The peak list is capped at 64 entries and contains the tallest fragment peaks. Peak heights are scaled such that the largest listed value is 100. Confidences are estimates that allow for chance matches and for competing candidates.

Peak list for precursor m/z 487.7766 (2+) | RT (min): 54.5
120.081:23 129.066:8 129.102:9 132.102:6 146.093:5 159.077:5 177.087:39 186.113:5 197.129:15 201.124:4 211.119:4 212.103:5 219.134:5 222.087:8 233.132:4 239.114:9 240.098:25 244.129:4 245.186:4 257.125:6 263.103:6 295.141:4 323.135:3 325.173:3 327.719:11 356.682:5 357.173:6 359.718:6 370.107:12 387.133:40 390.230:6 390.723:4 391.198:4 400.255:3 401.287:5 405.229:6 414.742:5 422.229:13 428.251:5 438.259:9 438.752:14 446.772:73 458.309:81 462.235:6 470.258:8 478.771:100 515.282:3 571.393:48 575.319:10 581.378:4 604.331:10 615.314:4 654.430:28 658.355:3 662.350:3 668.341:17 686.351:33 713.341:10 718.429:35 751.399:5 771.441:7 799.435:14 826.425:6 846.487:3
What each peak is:
* 132.10 = y1
* 245.19 = y2
* 401.29 = y3
* 458.31 = y4
* 571.39 = y5
* 718.43 = y6
* 359.72 = y6^2
* 846.49 = y7
* 257.13 = b2
* 422.23 = b7^2
* 654.43 = y6-CH4SO
* 327.72 = y6-CH4SO^2
* 239.11 = b2-H2O
* 240.10 = b2-NH3
* 387.13 = b3-NH3
* 713.34 = b6-NH3
* 356.68 = b6-H2O^2
* 357.17 = b6-NH3^2
* 826.43 = b7-NH3
* 478.77 = prec-H2O^2
Proposed peptides:
1) QQM[Oxidation]LGRLI	0.99
Modified residues: oxidation on M3; Monoisotopic mass: 973.5379 Da; Mass error: +0.8 ppm; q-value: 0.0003

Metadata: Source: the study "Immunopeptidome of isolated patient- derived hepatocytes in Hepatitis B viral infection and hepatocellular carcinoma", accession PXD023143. Sample origin: Homo sapiens. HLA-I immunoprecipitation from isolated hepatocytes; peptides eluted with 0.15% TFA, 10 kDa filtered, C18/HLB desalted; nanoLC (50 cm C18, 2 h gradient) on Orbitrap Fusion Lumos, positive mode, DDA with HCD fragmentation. Measurement was carried out with no protease digestion. The instrument was Orbitrap Fusion Lumos, and the fragmentation method was HCD.